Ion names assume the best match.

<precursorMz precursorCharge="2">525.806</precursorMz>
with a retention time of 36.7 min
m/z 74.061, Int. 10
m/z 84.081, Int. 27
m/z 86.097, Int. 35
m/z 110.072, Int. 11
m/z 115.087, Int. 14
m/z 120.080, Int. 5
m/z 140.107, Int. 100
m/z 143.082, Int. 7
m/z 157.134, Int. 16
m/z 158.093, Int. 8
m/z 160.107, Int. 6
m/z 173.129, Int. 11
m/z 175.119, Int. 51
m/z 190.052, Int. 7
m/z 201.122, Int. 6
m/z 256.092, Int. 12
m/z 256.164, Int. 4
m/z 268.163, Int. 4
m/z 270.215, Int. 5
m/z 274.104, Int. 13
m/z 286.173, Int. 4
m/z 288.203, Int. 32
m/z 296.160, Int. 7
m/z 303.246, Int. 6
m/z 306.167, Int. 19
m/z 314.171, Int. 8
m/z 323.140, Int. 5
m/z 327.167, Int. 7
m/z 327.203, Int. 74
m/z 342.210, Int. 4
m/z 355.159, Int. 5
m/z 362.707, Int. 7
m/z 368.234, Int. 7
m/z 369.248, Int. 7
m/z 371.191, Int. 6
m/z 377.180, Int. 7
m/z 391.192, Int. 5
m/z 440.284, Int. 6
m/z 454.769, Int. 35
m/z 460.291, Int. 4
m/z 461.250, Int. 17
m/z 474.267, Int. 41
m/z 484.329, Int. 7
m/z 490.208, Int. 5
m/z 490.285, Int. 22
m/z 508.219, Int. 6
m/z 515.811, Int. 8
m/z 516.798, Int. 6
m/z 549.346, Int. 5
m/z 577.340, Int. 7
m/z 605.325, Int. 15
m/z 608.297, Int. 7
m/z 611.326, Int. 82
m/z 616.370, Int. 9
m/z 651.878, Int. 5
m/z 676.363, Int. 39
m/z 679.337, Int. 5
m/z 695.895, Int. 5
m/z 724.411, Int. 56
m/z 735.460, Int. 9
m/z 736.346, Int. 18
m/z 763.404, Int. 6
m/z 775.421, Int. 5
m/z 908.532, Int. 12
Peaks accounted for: 86.097 -> immonium L/I; 110.072 -> immonium H; 115.087 -> a2+; 143.082 -> b2+; 158.093 -> y1-NH3+; 175.119 -> y1+; 256.164 -> internal AK(+56.03); 288.203 -> y2+; 306.167 -> y5++; 327.203 -> b3+; 362.707 -> y6++; 369.248 -> internal AK(+56.03)L; 440.284 -> b4+; 454.769 -> y7++; 474.267 -> y4+; 490.285 -> y8++; 516.798 -> p-H2O++; 577.340 -> b5+; 611.326 -> y5+; 724.411 -> y6+; 763.404 -> b7+; 908.532 -> y7+
Sequence: AAK(+56.03)LHGELR - good
Chemical formula: C46H79N15O13; Monoisotopic mass: 1049.5982 Da; Matched intensity: 54%; Stretches of unproven order: G6-E7

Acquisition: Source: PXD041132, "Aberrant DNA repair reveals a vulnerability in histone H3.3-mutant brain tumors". The origin of the sample is Homo sapiens. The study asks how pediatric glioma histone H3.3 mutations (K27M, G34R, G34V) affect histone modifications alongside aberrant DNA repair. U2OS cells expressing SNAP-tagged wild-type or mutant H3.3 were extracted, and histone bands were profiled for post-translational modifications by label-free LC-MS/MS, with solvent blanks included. Sample details: strain: U2OS; material: cells (histone gel bands from total extract). Proteolysis was carried out with trypsin. Spectra from Q Exactive HF, fragmentation method HCD.